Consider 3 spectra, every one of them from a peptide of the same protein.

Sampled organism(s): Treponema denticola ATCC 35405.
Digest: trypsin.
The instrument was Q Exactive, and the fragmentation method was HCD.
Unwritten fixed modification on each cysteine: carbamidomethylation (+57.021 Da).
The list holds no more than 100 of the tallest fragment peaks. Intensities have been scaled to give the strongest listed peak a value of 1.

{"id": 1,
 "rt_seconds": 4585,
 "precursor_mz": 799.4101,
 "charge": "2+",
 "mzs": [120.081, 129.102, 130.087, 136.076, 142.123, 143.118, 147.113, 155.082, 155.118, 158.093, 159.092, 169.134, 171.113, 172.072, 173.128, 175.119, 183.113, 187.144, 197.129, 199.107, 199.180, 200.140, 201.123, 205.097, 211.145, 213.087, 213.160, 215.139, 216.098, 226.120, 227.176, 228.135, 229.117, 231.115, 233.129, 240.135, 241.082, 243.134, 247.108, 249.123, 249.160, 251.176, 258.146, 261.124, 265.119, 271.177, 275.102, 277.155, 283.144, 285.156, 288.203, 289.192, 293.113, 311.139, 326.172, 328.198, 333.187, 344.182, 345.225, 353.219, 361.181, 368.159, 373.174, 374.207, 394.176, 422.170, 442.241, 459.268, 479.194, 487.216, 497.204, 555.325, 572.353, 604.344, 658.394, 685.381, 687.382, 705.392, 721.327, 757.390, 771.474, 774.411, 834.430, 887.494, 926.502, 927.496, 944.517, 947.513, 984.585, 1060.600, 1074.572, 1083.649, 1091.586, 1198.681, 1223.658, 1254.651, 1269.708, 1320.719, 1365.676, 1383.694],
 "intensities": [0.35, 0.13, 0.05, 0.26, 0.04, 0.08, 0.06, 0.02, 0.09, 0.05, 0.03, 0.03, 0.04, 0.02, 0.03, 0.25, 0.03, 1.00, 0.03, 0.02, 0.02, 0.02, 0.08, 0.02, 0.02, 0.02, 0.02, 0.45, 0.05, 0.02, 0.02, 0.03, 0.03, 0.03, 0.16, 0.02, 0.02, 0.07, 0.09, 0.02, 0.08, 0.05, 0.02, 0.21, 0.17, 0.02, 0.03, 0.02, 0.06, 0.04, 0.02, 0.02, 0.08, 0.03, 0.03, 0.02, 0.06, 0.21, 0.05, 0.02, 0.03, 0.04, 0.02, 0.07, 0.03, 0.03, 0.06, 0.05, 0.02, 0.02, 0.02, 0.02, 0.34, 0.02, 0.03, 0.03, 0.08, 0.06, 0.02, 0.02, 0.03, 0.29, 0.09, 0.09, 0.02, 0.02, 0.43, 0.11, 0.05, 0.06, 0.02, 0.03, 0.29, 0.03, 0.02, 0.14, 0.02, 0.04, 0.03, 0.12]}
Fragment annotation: 175.119 [y1], 288.203 [y2], 345.225 [y3], 459.268 [y4], 572.353 [y5], 687.382 [y6], 774.411 [y7], 887.494 [y8], 944.517 [y9], 1091.586 [y10], 1254.651 [y11], 1383.694 [y12], 215.139 [b2], 344.182 [b3], 158.093 [y1-NH3], 271.177 [y2-NH3], 328.198 [y3-NH3], 442.241 [y4-NH3], 555.325 [y5-NH3], 757.390 [y7-NH3], 926.502 [y9-H2O], 927.496 [y9-NH3], 1365.676 [y12-H2O], 197.129 [b2-H2O], 326.172 [b3-H2O], 187.144 [a2], 143.118 [internal-GI-CO], 171.113 [internal-GI], 172.072 [internal-NG], 173.128 [internal-IS-CO], 183.113 [internal-IS-H2O], 200.140 [internal-IN-CO], 201.123 [internal-IS], 205.097 [internal-FG], 228.135 [internal-IN], 229.117 [internal-DI], 240.135 [internal-GIS-H2O], 243.134 [internal-IE], 258.146 [internal-GIS], 265.119 [internal-EY-CO], 275.102 [internal-EY-H2O], 283.144 [internal-YF-CO], 285.156 [internal-ING], 293.113 [internal-EY], 311.139 [internal-YF], 368.159 [internal-YFG], 373.174 [internal-GISD], 497.204 [internal-EYFG], 120.081 [imm. F], 136.076 [imm. Y]
Putative peptide: TIEYFGISDINGIR, 90%
Looks chimeric with: YIPYIIETSAGLTR (2+, m/z 798.94): 277.155 [b2], 374.207 [b3], 604.344 [y6], 705.392 [y7], 834.430 [y8], 947.513 [y9], 1060.600 [y10], 1223.658 [y11], 1320.719 [y12]

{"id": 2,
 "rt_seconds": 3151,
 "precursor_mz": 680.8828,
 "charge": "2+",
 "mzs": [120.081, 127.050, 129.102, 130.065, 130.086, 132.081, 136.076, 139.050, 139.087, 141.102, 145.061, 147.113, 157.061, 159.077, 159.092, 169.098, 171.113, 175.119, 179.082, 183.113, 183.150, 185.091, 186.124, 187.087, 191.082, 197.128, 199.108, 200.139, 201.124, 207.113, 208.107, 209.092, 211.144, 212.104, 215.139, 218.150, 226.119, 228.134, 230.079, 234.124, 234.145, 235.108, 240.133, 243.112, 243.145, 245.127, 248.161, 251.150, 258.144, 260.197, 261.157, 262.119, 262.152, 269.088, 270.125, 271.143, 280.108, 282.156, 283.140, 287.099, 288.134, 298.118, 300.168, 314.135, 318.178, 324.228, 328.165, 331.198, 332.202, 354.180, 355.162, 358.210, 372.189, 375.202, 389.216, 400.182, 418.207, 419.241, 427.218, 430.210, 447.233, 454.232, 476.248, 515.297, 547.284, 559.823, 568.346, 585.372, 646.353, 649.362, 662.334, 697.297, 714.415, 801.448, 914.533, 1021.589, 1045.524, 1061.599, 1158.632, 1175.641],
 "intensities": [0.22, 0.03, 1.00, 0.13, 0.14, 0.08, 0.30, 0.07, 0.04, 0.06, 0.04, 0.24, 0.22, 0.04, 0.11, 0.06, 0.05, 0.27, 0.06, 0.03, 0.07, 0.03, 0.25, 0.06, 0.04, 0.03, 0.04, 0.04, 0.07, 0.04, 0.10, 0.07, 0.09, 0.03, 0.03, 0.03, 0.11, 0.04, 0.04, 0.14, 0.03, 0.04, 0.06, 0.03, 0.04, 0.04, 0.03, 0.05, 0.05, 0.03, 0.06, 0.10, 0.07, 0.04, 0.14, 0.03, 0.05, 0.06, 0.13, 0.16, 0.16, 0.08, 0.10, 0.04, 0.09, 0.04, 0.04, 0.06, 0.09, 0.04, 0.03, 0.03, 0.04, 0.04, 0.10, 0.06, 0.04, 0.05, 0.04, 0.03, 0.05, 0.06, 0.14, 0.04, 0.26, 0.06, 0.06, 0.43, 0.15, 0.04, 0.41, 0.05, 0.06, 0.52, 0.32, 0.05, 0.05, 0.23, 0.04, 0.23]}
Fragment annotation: 175.119 [y1], 262.152 [y2], 585.372 [y5], 714.415 [y6], 801.448 [y7], 914.533 [y8], 1061.599 [y9], 1175.641 [y10], 186.124 [b2], 300.168 [b3], 447.233 [b4], 245.127 [y2-NH3], 358.210 [y3-NH3], 568.346 [y5-NH3], 169.098 [b2-NH3], 282.156 [b3-H2O], 283.140 [b3-NH3], 430.210 [b4-NH3], 419.241 [a4], 314.135 [internal-SEP], 324.228 [internal-PII], 375.202 [internal-NFI], 427.218 [internal-ISEP], 120.081 [imm. F]
Putative peptide: GKNFISEPIISR, 99%

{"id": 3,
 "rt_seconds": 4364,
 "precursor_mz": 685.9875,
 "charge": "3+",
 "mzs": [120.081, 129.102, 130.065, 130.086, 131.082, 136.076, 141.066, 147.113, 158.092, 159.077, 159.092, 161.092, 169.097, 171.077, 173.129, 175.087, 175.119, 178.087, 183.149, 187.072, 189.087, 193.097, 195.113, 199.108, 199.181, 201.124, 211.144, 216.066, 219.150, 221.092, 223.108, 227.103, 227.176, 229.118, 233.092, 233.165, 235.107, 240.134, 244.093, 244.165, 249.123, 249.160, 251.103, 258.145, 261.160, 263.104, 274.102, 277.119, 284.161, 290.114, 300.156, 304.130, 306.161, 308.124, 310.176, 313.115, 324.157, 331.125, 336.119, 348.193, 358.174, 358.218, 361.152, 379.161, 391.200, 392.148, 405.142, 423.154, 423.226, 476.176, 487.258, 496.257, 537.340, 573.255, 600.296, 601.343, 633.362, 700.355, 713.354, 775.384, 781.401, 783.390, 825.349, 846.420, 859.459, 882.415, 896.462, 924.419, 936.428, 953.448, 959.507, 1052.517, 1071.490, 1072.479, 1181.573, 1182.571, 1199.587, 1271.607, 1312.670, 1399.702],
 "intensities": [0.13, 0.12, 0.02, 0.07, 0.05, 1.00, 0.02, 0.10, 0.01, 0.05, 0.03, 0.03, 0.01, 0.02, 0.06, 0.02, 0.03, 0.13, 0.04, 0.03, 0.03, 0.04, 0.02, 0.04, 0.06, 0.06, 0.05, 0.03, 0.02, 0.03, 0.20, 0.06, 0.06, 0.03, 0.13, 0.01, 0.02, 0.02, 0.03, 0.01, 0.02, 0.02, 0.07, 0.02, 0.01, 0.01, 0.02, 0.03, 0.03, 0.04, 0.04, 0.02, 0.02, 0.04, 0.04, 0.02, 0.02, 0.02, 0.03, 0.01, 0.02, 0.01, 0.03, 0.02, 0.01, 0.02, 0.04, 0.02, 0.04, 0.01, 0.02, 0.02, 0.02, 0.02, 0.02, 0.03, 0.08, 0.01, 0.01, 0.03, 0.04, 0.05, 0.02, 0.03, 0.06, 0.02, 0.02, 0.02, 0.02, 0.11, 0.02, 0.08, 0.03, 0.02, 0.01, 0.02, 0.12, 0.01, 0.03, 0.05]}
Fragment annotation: 147.113 [y1], 310.176 [y2], 496.257 [y3], 781.401 [y5], 391.200 [y5²⁺], 953.448 [y7], 1052.517 [y8], 1199.587 [y9], 600.296 [y9²⁺], 1312.670 [y10], 1399.702 [y11], 700.355 [y11²⁺], 251.103 [b2], 129.102 [y1-H2O], 130.086 [y1-NH3], 936.428 [y7-NH3], 1181.573 [y9-H2O], 233.092 [b2-H2O], 304.130 [b3-H2O], 476.176 [b5-H2O], 223.108 [a2], 131.082 [internal-SA-CO], 141.066 [internal-SA-H2O], 159.077 [internal-SA], 173.129 [internal-SI-CO], 187.072 [internal-AD], 193.097 [internal-GY-CO], 201.124 [internal-SI], 221.092 [internal-GY], 233.165 [internal-IF-CO], 244.093 [internal-ADG], 261.160 [internal-IF], 274.102 [internal-SAD], 290.114 [internal-GYS-H2O], 308.124 [internal-GYS], 331.125 [internal-SADG], 336.119 [internal-DGY], 348.193 [internal-SIF], 423.154 [internal-DGYS], 120.081 [imm. F], 136.076 [imm. Y], 159.092 [imm. W], 1182.571 [y9-H2O iso1]
Putative peptide: YSADGYSIFVGDREWYK, 99%

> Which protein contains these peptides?
Methyl-accepting chemotaxis protein (TDE_0484, Q73QF9).

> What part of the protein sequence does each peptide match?
TIEYFGISDINGIR (109-122), YSADGYSIFVGDREWYK (123-139), GKNFISEPIISR (144-155).

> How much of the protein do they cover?
Residues covered: 43; residues in the protein: 706; coverage: 6%.